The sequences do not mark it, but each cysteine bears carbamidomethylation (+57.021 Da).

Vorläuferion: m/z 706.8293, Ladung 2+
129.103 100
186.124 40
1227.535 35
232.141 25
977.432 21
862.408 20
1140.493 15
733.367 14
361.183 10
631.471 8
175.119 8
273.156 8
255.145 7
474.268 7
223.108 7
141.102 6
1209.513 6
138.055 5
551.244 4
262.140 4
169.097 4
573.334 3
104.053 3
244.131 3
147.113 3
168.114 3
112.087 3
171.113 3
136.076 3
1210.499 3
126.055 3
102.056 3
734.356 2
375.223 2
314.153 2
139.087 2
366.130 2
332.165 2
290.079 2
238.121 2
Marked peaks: imm E (102.056), imm R-NH3 (112.087), imm Y (136.076), b2-H2O (168.114), b2-NH3 (169.097), y1 (175.119), b2 (186.124), y2 (232.141), b3-H2O (255.145), b3 (273.156), internal EC (290.079), y3 (361.183), internal SYD (366.130), y4 (474.268), b5 (551.244), y5 (573.334), y6 (733.367), y7 (862.408), y8 (977.432), y9 (1140.493), y10-H2O (1209.513), y10-NH3 (1210.499), y10 (1227.535)
Putative peptide: GKSYDECVLEGR
Estimated confidence: 99%
Modifications: only the fixed ones
Monoisotopic mass: 1411.6402 Da
Mass error: +2.7 ppm
Share of listed intensity explained: 61%
Cleavages seen: 10 of 11
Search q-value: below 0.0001
From protein: Cation-independent mannose-6-phosphate receptor (Igf2r, Q07113)
Position in protein: 1904-1915
Species: Mus musculus

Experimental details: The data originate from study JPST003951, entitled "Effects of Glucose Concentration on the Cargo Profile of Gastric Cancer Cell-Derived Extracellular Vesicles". The biological material was derived from Mus musculus. Experimental condition: strain: GAN-KP gastric cancer cells; material: extracellular vesicles from conditioned medium. The protein sample was treated with trypsin for digestion. Instrument of acquisition: Q Exactive.